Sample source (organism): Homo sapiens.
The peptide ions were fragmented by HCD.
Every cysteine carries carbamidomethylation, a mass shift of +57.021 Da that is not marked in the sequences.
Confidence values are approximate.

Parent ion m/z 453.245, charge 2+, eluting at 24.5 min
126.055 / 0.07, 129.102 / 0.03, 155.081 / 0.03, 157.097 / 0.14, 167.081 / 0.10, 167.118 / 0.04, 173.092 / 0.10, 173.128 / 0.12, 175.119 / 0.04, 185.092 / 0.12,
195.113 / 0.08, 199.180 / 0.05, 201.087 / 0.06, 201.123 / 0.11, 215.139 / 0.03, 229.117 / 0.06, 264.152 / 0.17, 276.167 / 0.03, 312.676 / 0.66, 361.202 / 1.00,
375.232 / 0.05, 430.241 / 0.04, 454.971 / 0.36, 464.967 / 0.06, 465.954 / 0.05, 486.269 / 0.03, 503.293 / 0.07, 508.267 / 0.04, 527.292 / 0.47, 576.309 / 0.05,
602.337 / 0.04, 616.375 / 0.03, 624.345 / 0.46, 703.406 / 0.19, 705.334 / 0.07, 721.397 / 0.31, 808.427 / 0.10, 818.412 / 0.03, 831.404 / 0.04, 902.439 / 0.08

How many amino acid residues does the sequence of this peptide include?
It has 9 residues.

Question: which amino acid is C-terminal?
R (arginine).

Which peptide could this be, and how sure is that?
PSPPPASPR
Chance of being right: 0.99

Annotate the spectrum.
ion	m/z
a2	157.097
b2-H2O	167.081
int PP-CO	167.118
y1	175.119
b2	185.092
int PP	195.113
y5^2	264.152
y6^2	312.676
y7^2	361.202
y4	430.241
y5	527.292
y6	624.345
y7	721.397
y8	808.427

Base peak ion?
For m/z 361.202, the assignment is y7^2: the last 7 residues (PPPASPR), charge 2+.